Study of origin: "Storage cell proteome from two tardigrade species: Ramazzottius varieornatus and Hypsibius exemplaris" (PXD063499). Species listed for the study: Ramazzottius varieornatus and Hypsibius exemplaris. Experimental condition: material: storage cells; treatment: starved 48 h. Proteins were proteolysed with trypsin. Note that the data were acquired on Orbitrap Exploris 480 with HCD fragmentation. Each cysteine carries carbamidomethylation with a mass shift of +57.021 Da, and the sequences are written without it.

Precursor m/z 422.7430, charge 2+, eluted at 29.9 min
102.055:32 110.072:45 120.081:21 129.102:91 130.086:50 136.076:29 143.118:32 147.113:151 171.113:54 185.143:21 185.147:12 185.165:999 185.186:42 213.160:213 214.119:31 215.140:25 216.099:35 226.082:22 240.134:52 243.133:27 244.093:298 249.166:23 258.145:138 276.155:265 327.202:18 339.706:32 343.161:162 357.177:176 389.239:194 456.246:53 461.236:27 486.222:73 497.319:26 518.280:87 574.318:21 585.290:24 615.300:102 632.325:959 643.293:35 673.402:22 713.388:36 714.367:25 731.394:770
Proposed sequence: IVNEIEK
ID confidence: 98%
Backbone bonds with an ion: 6 of 6 | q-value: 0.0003 | Neutral mass: 843.471 Da | Order not fixed by the main ion series: none
Peak assignments: 102.055 = immonium E, 129.102 = y1-H2O, 130.086 = y1-NH3, 147.113 = y1, 185.165 = a2, 213.160 = b2, 214.119 = VN internal, 215.140 = EI-CO internal, 216.099 = NE-CO internal, 226.082 = NE-H2O internal, 243.133 = EI internal, 244.093 = NE internal, 258.145 = y2-H2O, 276.155 = y2, 327.202 = b3, 343.161 = VNE internal, 357.177 = NEI internal, 389.239 = y3, 456.246 = b4, 486.222 = NEIE internal, 518.280 = y4, 615.300 = y5-NH3, 632.325 = y5, 713.388 = y6-H2O, 714.367 = y6-NH3, 731.394 = y6